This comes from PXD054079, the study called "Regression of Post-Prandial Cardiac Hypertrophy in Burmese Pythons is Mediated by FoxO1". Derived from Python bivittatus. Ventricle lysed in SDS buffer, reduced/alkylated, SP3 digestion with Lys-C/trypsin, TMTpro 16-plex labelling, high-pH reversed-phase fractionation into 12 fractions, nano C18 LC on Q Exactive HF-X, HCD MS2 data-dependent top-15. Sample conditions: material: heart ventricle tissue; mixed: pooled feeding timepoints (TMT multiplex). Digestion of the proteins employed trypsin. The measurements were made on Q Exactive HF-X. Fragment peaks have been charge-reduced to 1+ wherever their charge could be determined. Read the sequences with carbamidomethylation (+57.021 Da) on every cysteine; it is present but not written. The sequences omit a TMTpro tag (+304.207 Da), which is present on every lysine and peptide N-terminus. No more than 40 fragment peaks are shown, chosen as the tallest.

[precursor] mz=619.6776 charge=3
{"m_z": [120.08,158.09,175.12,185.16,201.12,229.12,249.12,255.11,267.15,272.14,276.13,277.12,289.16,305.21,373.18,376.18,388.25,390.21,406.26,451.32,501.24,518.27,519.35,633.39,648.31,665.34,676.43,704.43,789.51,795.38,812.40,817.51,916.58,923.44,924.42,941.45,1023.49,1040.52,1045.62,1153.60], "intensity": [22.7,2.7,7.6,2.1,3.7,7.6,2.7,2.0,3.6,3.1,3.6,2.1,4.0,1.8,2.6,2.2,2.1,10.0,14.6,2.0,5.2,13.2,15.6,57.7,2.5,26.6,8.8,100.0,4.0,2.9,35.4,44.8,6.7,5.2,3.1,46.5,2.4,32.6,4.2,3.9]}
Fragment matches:
175.12  y1 +R
289.16  y2 +N
390.21  y3 +T
518.27  y4 +Q
665.34  y5 +F
812.40  y6 +F
941.45  y7 +E
1040.52  y8 +V
1153.60  y9 +L
406.26  b1 +T
519.35  b2 +I
633.39  b3 +N
704.43  b4 +A
817.51  b5 +L
916.58  b6 +V
1045.62  b7 +E
158.09  y1-NH3
272.14  y2-NH3
373.18  y3-NH3
501.24  y4-NH3
648.31  y5-NH3
795.38  y6-NH3
923.44  y7-H2O
924.42  y7-NH3
1023.49  y8-NH3
676.43  a4
789.51  a5
201.12  int(VE-CO)
229.12  int(VE)
249.12  int(EF-CO)
276.13  int(FQ)
277.12  int(EF)
120.08  immonium F
305.21  cleaved tag
Rank 1: TINALVEFFQTNR (prob. 99%)
Modifications: only the fixed ones; Theoretical neutral mass: 1856.0117 Da; Precursor error: -0.4 ppm; Protein match: Vacuolar protein sorting-associated protein 13C (VPS13C, A0A9F5N3C1)